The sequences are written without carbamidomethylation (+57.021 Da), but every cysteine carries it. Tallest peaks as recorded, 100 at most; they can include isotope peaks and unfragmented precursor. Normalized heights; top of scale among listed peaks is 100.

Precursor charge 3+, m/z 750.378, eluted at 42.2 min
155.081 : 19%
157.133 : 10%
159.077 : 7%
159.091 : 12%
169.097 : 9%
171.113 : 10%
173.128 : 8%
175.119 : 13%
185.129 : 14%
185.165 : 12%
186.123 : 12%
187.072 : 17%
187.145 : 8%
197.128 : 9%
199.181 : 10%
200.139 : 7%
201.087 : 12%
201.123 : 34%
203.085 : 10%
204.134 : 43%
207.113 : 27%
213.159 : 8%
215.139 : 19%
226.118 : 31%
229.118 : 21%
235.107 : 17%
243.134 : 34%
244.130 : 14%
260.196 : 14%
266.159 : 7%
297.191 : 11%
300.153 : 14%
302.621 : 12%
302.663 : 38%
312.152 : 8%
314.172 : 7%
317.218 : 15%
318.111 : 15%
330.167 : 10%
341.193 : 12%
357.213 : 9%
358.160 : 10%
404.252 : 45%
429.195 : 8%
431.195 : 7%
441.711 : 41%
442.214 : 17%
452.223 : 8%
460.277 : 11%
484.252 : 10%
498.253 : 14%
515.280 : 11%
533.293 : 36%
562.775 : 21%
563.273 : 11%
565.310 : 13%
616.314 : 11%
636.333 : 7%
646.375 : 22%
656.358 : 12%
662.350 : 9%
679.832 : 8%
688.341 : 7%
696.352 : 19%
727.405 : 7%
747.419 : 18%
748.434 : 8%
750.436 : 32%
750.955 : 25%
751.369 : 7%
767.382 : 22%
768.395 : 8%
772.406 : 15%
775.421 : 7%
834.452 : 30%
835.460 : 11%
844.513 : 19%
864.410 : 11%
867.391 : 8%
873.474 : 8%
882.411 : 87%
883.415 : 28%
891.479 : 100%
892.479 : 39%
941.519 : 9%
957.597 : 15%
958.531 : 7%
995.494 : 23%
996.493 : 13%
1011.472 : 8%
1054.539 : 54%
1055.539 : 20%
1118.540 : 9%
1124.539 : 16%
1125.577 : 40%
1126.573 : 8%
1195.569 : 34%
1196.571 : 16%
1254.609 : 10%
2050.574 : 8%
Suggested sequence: KHDALMADIEAYGSTIESLGK
Estimated confidence: 99%
Modifications: none
Chemical formula: C97H157N25O34S
Calculated monoisotopic mass: 2248.1045 Da
Bond coverage: 17 of 20
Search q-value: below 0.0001
Precursor neutral mass: 2248.112 Da
Order not shown by the fragments: K1-H2, D3-A4, G20-K21
Peak annotations: 204.13 -> y2 +GK | 317.22 -> y3 +L | 404.25 -> y4 +S | 533.29 -> y5 +E | 646.38 -> y6 +I | 747.42 -> y7 +T | 834.45 -> y8 +S | 891.48 -> y9 +G | 1054.54 -> y10 +Y | 1125.58 -> y11 +A | 1254.61 -> y12 +E | 266.16 -> b2 +KH | 452.22 -> b4 +DA | 565.31 -> b5 +L | 696.35 -> b6 +M | 767.38 -> b7 +A | 882.41 -> b8 +D | 441.71 -> b8++ | 995.49 -> b9 +I | 498.25 -> b9++ | 1124.54 -> b10 +E | 562.78 -> b10++ | 1195.57 -> b11 +A | 679.83 -> b12++ +Y | 186.12 -> y2-H2O | 515.28 -> y5-H2O | 873.47 -> y9-H2O | 864.41 -> b8-H2O | 157.13 -> internal-AL-CO | 159.08 -> internal-DA-CO | 171.11 -> internal-LG | 173.13 -> internal-SL-CO | 185.13 -> internal-AL | 187.07 -> internal-DA | 187.15 -> internal-TI-CO | 197.13 -> internal-TI-H2O | 201.09 -> internal-EA | 201.12 -> internal-SL | 203.09 -> internal-MA | 207.11 -> internal-AY-CO | 215.14 -> internal-TI | 229.12 -> internal-DI | 235.11 -> internal-AY | 243.13 -> internal-IE | 300.15 -> internal-DAL | 312.15 -> internal-IES-H2O | 314.17 -> internal-IEA | 318.11 -> internal-MAD | 330.17 -> internal-IES | 358.16 -> internal-DIE | 429.20 -> internal-ADIE | 431.20 -> internal-DALM | 442.21 -> b8++ iso1 | 563.27 -> b10++ iso1 | 835.46 -> y8 iso1 | 883.42 -> b8 iso1 | 892.48 -> y9 iso1 | 996.49 -> b9 iso1 | 1055.54 -> y10 iso1 | 1126.57 -> y11 iso1 | 1196.57 -> b11 iso1

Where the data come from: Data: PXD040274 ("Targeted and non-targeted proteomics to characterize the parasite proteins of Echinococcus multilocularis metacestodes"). The sample derives from Echinococcus multilocularis. The sample: material: metacestode vesicle tissue; method: nanoLC C18, Q Exactive, data-dependent label-free. The peptides come from proteins digested with trypsin. The fragmentation method was HCD.